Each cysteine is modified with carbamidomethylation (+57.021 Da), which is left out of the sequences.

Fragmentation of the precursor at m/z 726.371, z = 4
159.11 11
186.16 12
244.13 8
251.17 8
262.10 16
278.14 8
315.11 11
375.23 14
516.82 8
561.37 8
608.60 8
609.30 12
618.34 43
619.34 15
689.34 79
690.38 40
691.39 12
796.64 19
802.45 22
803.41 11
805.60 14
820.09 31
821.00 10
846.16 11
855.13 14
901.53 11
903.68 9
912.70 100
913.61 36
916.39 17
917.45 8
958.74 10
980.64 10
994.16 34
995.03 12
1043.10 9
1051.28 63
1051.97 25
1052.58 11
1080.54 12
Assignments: 262.10 y2 +DK; 375.23 y3 +L; 561.37 y4 +W; 618.34 y5 +G; 689.34 y6 +A; 802.45 y7 +I; 916.39 y8 +N; 186.16 b2 +GK; 1080.54 b10; 609.30 b11 2+ +H; 805.60 b15 2+; 855.13 b16 2+ +V; 912.70 b17 2+ +D; 994.16 b18 2+ +Y; 1051.28 b19 2+ +N; 244.13 y2-H2O; 796.64 b15-H2O 2+; 846.16 b16-H2O 2+; 1052.58 a10; 903.68 b17-H2O 2+ or y16-NH3 2+; 159.11 immonium W; 619.34 y5 isotope; 690.38 y6 isotope; 803.41 y7 isotope; 917.45 y8 isotope
Call: GKPEAHFSLIHYAGTVDYNIAGWLDK
Conf.: almost certain, 99%
PTMs: none | Molecular formula: C135H196N34O38 | Calculated monoisotopic mass: 2901.4450 Da | Explained intensity: 74% | Cleavages seen: 13 of 25 | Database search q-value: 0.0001 | Protein match: Myosin-1 (MYH1, P12882) | Residues: 574-599 | Protein's organism: Homo sapiens | Precursor neutral mass: 2901.455 Da | Order not shown by the fragments: G1-K2, P3-I10, Y12-T15, D25-K26

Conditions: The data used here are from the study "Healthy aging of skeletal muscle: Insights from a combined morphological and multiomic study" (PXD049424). This sample is of Homo sapiens origin. Cryosections lysed in SDS buffer with sonication, reduced (TCEP), alkylated (IAA), S-Trap trypsin digestion; nano-LC C18 120 min gradient, DIA acquisition on Orbitrap with iRT standards; MaxQuant library-based LFQ. Recorded for this sample: material: skeletal muscle biopsy; clinical group: healthy (no neuromuscular disorder); extract: whole tissue protein lysate, tryptic digest. The digest was prepared with trypsin. The peptide ions were fragmented by HCD; the mass spectrometer was Orbitrap Fusion Lumos. Expect fragment mass errors of up to 0.5 m/z.